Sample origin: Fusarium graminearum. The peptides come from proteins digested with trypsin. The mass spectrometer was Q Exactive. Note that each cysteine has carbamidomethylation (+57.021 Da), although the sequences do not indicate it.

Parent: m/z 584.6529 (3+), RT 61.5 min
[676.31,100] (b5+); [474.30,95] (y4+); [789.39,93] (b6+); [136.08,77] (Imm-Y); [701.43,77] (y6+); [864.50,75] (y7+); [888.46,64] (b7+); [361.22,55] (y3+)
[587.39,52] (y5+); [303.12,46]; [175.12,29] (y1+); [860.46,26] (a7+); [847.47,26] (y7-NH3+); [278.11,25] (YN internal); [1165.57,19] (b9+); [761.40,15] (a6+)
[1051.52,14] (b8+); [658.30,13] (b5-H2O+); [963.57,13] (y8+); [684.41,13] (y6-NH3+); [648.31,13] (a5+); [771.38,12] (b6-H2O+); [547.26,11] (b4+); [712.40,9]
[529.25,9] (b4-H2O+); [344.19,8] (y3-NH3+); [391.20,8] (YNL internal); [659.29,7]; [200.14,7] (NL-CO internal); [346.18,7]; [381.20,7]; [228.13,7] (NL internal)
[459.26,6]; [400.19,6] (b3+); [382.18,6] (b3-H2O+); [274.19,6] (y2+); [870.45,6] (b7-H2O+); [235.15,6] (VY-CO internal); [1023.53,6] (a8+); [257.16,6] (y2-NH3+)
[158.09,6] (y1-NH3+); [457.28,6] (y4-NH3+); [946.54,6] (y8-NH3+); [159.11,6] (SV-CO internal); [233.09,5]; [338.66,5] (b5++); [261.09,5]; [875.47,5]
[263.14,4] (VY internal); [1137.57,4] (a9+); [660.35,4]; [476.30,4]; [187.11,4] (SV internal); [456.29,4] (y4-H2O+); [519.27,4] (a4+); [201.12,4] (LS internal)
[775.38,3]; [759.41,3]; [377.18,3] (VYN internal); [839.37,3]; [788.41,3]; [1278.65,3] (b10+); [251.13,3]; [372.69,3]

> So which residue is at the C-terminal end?
R, arginine.

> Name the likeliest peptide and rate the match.
ENRFEIVYNLLSVR [secure]